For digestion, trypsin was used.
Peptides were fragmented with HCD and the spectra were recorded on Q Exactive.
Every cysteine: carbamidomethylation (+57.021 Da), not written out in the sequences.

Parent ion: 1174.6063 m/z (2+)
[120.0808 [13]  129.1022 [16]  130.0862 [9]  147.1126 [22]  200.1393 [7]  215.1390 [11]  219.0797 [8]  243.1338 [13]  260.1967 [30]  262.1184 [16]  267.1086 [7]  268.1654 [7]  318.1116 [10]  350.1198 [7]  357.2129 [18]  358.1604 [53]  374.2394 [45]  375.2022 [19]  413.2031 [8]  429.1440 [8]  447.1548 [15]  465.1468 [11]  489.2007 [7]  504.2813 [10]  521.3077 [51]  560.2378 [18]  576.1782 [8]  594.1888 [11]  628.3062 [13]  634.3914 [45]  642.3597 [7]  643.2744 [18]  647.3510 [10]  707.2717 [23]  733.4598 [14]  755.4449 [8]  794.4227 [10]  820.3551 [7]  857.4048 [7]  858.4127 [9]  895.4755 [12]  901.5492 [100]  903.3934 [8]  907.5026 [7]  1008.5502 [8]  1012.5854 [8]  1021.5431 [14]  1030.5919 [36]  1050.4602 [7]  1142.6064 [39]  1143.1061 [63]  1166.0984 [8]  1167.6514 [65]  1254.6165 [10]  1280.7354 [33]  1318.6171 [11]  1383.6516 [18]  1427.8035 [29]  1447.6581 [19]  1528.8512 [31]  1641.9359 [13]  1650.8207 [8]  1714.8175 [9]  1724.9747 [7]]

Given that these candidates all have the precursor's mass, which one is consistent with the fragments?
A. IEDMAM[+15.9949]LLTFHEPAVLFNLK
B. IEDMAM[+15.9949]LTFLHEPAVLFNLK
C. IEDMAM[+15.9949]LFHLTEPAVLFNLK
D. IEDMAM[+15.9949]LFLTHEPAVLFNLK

Which one? B, IEDMAM[+15.9949]LTFLHEPAVLFNLK.

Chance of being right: 99%
Peaks accounted for: 901.5492 y8+; 1167.6514 y10+; 1143.1061 precursor-CH4SO++ isotope; 358.1604 b3+; 521.3077 y4+; 374.2394 y3+; 634.3914 y5+; 1142.6064 precursor-CH4SO++; 1030.5919 y9+; 1280.7354 y11+; 1528.8512 y13+; 260.1967 y2+; 1427.8035 y12+; 707.2717 b6+; 147.1126 y1+; 375.2022 int(LFN); 1447.6581 b12+; 357.2129 y3-NH3+; 643.2744 b6-CH4SO+; 1383.6516 b12-CH4SO+; 560.2378 b5+; 262.1184 int(FN); 129.1022 y1-H2O+; 447.1548 int(EDMA); 733.4598 y6+; 120.0808 imm(F); 1641.9359 y14+; 243.1338 b2+; 1318.6171 b11+; 215.1390 a2+; 465.1468 int(DMAM[+15.9949]); 504.2813 y4-NH3+; 318.1116 int(DMA); 1254.6165 b11-CH4SO+; 1714.8175 b15+; 130.0862 y1-NH3+; 1650.8207 b15-CH4SO+; 903.3934 b8-H2O+; 1012.5854 y9-H2O+; 1166.0984 precursor-NH3++; 219.0797 int(AM[+15.9949]); 820.3551 b7+; 268.1654 int(PAV); 489.2007 b4+; 1050.4602 b9-H2O+; 267.1086 int(HE); 642.3597 int(PAVLFN); 350.1198 int(MAM[+15.9949]); 857.4048 b8-CH4SO+; 1724.9747 y15-CH4SO+